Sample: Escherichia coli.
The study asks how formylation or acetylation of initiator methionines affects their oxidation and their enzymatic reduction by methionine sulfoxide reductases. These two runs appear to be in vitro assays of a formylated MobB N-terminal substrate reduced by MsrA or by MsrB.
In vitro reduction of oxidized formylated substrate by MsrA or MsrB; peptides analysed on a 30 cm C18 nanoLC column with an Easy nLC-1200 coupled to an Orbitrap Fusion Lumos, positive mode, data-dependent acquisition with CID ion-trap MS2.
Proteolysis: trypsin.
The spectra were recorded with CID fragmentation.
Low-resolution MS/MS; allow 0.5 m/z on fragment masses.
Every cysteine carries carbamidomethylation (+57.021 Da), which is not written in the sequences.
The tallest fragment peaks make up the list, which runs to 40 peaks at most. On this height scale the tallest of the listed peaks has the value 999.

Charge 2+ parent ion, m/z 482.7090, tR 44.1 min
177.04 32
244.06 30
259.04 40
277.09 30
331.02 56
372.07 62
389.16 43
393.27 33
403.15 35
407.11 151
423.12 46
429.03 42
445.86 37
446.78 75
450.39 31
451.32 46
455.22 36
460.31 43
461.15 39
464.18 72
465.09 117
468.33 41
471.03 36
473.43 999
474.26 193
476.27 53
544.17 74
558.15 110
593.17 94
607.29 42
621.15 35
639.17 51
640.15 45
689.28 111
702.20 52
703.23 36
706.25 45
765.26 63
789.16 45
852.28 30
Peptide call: (-17.03)-QM(+15.99)LGEEMK
Match confidence: high, 95%
Mods: cyclisation to pyroglutamate on the N-terminus and oxidation on M2; Formula: C39H65N9O15S2; Mass error: -0.7 ppm; Matched intensity: 52%; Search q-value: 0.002
Peak identities:
177.04 32 ?
244.06 30 ?
259.04 40 b2
277.09 30 ?
331.02 56 ?
372.07 62 b3
389.16 43 y3-H2O
393.27 33 ?
403.15 35 ?
407.11 151 y3
423.12 46 ?
429.03 42 b4
445.86 37 ?
446.78 75 ?
450.39 31 ?
451.32 46 ?
455.22 36 ?
460.31 43 ?
461.15 39 ?
464.18 72 ?
465.09 117 ?
468.33 41 ?
471.03 36 ?
473.43 999 p-H2O²⁺
474.26 193 ?
476.27 53 ?
544.17 74 ?
558.15 110 b5
593.17 94 y5
607.29 42 ?
621.15 35 ?
639.17 51 ?
640.15 45 ?
689.28 111 y6-NH3
702.20 52 ?
703.23 36 ?
706.25 45 y6
765.26 63 ?
789.16 45 ?
852.28 30 ?